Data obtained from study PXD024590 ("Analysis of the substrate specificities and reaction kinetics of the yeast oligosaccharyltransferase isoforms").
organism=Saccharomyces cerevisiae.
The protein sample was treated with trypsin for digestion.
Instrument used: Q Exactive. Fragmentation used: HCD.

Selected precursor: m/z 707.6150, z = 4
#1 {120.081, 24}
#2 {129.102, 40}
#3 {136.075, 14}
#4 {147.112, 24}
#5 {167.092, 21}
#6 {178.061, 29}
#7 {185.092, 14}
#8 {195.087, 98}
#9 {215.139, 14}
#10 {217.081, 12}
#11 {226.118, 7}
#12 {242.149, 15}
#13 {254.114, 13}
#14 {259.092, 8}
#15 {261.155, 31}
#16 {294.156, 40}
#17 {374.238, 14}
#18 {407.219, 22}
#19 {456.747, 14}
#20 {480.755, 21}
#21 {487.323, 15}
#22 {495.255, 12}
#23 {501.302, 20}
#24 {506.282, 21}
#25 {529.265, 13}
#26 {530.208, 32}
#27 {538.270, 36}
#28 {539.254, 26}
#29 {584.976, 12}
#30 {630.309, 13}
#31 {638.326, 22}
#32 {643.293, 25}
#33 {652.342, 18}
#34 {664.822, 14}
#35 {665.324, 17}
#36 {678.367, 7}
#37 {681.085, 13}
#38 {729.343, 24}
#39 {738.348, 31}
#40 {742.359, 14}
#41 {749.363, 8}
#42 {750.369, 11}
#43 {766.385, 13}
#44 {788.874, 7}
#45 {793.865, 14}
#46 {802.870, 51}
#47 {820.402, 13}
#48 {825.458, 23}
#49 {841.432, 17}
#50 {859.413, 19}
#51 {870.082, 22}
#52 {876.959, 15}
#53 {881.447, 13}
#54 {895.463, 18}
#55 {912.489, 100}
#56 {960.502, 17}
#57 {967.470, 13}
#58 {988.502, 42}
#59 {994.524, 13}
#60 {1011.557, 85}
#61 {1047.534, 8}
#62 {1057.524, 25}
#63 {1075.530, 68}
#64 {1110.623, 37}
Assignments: {"147.112": "y1 +K", "261.155": "y2 +N", "374.238": "y3 +L", "487.323": "y4 +L", "825.458": "y7 +SNH", "912.489": "y8 +S", "456.747": "y8 2+", "1011.557": "y9 +V", "506.282": "y9 2+", "1110.623": "y10 +V", "876.959": "y16 2+", "584.976": "y16 3+", "195.087": "b2 +GH", "294.156": "b3 +V", "678.367": "b6 +IRD", "841.432": "b7 +Y", "988.502": "b8 +F", "1075.530": "b9 +S", "538.270": "b9 2+", "630.309": "b11 2+ +PS", "738.348": "b13 2+ +SE", "802.870": "b14 2+ +E", "859.413": "b15 2+ +L", "129.102": "y1-H2O", "895.463": "y8-NH3", "994.524": "y9-NH3", "1057.524": "b9-H2O", "529.265": "b9-H2O 2+", "664.822": "b12-H2O 2+", "729.343": "b13-H2O 2+", "793.865": "b14-H2O 2+", "167.092": "a2", "960.502": "a8", "1047.534": "a9", "185.092": "int SP", "217.081": "int SE", "259.092": "int EE", "530.208": "int PSSEE", "643.293": "int PSSEEL", "120.081": "immonium F", "136.075": "immonium Y", "665.324": "b12-H2O 2+ isotope"}
Possible sequences:
  GHVIRDYFSPSSEELVVSSNHLLNK, probability 99%
PTMs: none | Formula: C125H195N35O40 | Precursor mass error: +0.3 ppm | Bond coverage: 17 of 24 | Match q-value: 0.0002 | From protein: Dolichyl-diphosphooligosaccharide--protein glycosyltransferase subunit WBP1 (WBP1, P33767) | Organism: Saccharomyces cerevisiae | Observed mass: 2826.431 Da | Residues whose order the peaks leave open: G1-H2, I4-D6, P10-S11, S12-E13, S19-H21